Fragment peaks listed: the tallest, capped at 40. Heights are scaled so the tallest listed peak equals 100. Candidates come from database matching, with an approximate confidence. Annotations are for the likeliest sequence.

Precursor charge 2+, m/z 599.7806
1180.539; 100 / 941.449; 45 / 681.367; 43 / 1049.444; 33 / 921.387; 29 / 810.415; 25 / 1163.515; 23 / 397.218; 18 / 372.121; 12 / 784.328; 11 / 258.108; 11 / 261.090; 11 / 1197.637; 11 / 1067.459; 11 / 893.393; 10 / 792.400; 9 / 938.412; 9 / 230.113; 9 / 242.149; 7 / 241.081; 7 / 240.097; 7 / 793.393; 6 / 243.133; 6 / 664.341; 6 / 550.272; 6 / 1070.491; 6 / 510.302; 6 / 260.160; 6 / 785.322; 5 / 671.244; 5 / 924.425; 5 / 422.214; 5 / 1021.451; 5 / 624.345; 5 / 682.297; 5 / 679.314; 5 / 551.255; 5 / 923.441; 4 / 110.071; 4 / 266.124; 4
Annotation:
* 110.071 = imm. H
* 230.113 = a(2)+
* 240.097 = b(2)-H2O+
* 241.081 = b(2)-NH3+
* 242.149 = y(2)-H2O+
* 243.133 = y(2)-NH3+
* 258.108 = b(2)+
* 260.160 = y(2)+
* 261.090 = internal-EM
* 266.124 = internal-HQ
* 372.121 = b(3)-NH3+
* 397.218 = y(3)+
* 422.214 = internal-GNLH
* 510.302 = y(4)+
* 624.345 = y(5)+
* 664.341 = y(6)-NH3+
* 671.244 = b(6)-H2O+
* 681.367 = y(6)+
* 784.328 = b(7)-H2O+
* 792.400 = y(7)-H2O+
* 810.415 = y(7)+
* 921.387 = b(8)-H2O+
* 923.441 = y(8)-H2O+
* 924.425 = y(8)-NH3+
* 941.449 = y(8)+
* 1049.444 = b(9)-H2O+
* 1067.459 = b(9)+
* 1070.491 = y(9)+
Candidate: QEMEGNLHQL [secure, 99%]
PTMs: none; Formula: C49H79N15O18S; Monoisotopic mass: 1197.5448 Da; Precursor mass error: +1.5 ppm; Matched intensity: 65%; Bond coverage: 9 of 9; Species: Homo sapiens; Measured neutral mass: 1197.547 Da; Stretches of unproven order: none

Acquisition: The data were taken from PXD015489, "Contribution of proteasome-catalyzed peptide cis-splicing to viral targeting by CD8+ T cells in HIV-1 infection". Sample species: Homo sapiens. Experimental condition: strain: C8166; material: T cell line cells; treatment: uninfected; extract: HLA class I-bound peptides (W6/32 immunoprecipitation). These peptides were analyzed without prior protease digestion. Instrument = Orbitrap Fusion Lumos.